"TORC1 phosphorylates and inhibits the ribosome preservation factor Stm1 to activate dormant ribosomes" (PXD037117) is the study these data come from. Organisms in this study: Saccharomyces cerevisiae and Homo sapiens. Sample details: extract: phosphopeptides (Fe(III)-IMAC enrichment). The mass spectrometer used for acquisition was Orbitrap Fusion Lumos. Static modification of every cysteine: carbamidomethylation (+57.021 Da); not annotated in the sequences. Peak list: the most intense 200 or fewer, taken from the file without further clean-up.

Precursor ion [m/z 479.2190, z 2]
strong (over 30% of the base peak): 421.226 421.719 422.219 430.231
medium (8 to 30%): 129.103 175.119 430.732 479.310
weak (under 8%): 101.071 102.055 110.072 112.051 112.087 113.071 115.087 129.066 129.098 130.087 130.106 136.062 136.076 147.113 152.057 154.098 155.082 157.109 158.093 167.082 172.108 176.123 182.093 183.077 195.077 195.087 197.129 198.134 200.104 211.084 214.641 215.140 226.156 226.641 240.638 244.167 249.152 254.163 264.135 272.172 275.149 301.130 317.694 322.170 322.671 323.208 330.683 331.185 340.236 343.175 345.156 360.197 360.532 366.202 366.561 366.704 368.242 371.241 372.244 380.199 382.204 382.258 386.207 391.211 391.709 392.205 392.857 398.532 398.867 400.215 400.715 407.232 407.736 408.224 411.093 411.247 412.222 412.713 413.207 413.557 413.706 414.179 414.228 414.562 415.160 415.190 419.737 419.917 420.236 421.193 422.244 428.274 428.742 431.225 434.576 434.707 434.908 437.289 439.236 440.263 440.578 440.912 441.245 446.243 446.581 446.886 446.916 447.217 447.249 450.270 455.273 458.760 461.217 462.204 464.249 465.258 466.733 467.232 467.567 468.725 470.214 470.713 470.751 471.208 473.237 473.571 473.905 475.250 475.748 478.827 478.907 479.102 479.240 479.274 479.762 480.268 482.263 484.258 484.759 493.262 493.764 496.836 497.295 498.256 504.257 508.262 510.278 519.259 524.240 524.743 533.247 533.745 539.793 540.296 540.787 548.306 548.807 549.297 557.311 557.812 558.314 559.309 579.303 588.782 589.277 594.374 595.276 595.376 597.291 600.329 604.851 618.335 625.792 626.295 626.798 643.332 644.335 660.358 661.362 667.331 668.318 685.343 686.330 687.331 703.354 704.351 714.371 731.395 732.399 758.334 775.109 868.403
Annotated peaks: 175.119 is y1+ | 428.274 is y3+ | 595.276 is y4+ | 758.334 is y5+ | 415.190 is y6++ | 200.104 is b2+ | 157.109 is y1-H2O+ | 158.093 is y1-NH3+ | 411.247 is y3-NH3+ | 497.295 is y4-H3PO4+ | 249.152 is y4-H3PO4++ | 660.358 is y5-H3PO4+ | 330.683 is y5-H3PO4++ | 731.395 is y6-H3PO4+ | 366.202 is y6-H3PO4++ | 182.093 is b2-H2O+ | 183.077 is b2-NH3+ | 345.156 is b3-H2O+ | 685.343 is b6-H3PO4+ | 343.175 is b6-H3PO4++ | 101.071 is a1+ | 172.108 is a2+ | 430.231 is prec-H3PO4++ | 470.214 is prec-H2O++ | 112.087 is R-NH3 immonium | 136.076 is Y immonium | 176.123 is y1+ iso1 | 331.185 is y5-H3PO4++ iso1 | 366.704 is y6-H3PO4++ iso1 | 430.732 is prec-H3PO4++ iso1 | 470.713 is prec-H2O++ iso1 | 471.208 is prec-H2O++ iso2 | 661.362 is y5-H3PO4+ iso1 | 732.399 is y6-H3PO4+ iso1
First choice: QAYS(ph)PRR
How sure: almost certain, 99%
Other contenders: nothing close
Modified residues: phosphorylation on S4 | Formula: C37H61N14O14P | Monoisotopic mass: 956.4229 Da | Cleavages seen: 5 of 6